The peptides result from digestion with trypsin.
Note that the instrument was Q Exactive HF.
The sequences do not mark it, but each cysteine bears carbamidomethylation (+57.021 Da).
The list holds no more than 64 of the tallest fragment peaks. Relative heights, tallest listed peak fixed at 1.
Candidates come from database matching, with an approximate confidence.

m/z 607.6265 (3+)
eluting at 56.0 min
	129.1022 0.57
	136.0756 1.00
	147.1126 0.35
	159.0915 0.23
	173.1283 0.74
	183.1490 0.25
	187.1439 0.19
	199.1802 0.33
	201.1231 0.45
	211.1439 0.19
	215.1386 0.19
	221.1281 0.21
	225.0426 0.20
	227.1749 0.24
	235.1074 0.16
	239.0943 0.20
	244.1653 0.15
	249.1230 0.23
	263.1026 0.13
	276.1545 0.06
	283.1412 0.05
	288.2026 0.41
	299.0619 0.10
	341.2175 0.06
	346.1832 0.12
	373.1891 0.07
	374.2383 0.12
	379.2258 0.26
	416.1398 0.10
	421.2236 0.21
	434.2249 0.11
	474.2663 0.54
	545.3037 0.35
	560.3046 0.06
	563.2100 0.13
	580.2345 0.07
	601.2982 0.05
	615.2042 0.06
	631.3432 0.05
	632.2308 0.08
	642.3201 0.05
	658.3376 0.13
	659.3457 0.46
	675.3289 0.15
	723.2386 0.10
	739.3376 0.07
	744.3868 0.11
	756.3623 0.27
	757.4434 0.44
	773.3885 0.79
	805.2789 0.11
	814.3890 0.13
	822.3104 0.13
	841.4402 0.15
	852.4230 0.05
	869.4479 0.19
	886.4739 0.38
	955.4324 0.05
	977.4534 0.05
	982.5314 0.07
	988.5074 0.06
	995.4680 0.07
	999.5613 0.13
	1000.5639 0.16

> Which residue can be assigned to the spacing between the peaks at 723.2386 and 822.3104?
With a residue mass of 99.0684, valine (V) matches the gap of 99.0718.

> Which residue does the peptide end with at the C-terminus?
Arginine (R).

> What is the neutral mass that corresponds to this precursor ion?
1819.858 Da. Working: subtract the proton mass 1.00728 from the m/z, then multiply by 3.

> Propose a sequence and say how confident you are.
  FDDNACVLLNNAGELR	99%

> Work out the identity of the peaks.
{"288.2026": "y2", "474.2663": "y4", "545.3037": "y5", "659.3457": "y6", "773.3885": "y7", "886.4739": "y8", "999.5613": "y9", "263.1026": "b2", "563.2100": "b5", "723.2386": "b6", "822.3104": "b7", "642.3201": "y6-NH3", "756.3623": "y7-NH3", "869.4479": "y8-NH3", "982.5314": "y9-NH3", "805.2789": "b7-NH3", "235.1074": "a2", "341.2175": "int(LLN)", "373.1891": "int(CVL)", "416.1398": "int(DDNA)", "1000.5639": "y9 13C"}
Apparently also in the isolation window: IHFM(+15.99)LSSYAPIISAEK (3+, m/z 608.32): y1 147.1126, y2 276.1545, y4 434.2249, b5 658.3376, y7 757.4434, b8 995.4680